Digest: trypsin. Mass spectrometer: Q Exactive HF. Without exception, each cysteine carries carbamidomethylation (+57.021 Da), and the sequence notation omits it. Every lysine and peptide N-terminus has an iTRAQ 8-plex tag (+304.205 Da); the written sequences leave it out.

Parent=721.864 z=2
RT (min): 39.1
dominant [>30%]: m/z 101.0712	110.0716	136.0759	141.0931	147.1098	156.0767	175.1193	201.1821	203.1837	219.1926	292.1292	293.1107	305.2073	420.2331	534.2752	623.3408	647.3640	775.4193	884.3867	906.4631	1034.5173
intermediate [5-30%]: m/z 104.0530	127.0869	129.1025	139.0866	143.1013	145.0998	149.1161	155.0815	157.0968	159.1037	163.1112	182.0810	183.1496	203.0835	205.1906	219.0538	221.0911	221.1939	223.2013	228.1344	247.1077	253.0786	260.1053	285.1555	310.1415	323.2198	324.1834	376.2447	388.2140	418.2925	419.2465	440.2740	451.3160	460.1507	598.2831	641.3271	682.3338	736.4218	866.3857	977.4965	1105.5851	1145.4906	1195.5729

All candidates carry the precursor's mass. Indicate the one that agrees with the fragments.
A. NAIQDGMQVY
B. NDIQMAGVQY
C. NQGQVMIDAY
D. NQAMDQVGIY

Select B (NDIQMAGVQY). b and y ions with a match: 2 for A, 8 for B, 1 for C and 1 for D.

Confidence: confident
Ions assigned:
775.4193: b4
292.1292: y2-H2O
1034.5173: b7
534.2752: b2
293.1107: y2-NH3
647.3640: b3
136.0759: imm(Y)
906.4631: b5
101.0712: imm(Q)
104.0530: imm(M)
977.4965: b6
182.0810: y1
260.1053: int MAG
228.1344: int AGV
310.1415: y2
419.2465: b1
285.1555: int GVQ